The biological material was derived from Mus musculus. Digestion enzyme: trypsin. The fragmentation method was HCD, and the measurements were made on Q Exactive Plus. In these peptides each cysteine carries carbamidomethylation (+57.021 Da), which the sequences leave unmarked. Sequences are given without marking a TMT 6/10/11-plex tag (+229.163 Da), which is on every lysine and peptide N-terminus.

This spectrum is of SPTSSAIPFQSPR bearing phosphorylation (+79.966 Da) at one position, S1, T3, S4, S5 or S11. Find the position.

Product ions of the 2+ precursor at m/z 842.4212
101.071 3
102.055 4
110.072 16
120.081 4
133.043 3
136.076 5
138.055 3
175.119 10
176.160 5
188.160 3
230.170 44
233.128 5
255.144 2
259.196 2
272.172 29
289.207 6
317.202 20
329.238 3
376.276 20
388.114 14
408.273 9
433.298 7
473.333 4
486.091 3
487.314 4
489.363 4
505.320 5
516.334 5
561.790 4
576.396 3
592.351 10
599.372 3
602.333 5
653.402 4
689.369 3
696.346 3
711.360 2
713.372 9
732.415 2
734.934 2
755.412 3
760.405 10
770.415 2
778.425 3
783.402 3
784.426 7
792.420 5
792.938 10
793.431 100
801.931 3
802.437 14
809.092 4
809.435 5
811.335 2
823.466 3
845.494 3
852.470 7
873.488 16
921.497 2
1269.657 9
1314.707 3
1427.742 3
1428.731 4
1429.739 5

The answer is S11, corresponding to SPTSSAIPFQS[Phospho]PR. The evidence from b5 at 689.369, b6 at 760.405 and b7 at 873.488 fits S11 and not S5. For b4 at 602.333, b6 at 760.405 and b7 at 873.488, S11 gives a match and placement on S4 gives none. Modification at S11 explains b4 at 602.333, b6 at 760.405 and b7 at 873.488; modification at T3 does not.

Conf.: 99%
Fragment matches: 101.071 [imm. Q], 120.081 [imm. F], 175.119 [y1], 230.170 [intact tag], 255.144 [y2-NH3], 272.172 [y2], 289.207 [a1], 317.202 [b1], 602.333 [b4], 689.369 [b5], 713.372 [y6-H3PO4], 760.405 [b6], 793.431 [precursor-H3PO4 2+], 845.494 [a7], 873.488 [b7], 1269.657 [y12-H3PO4]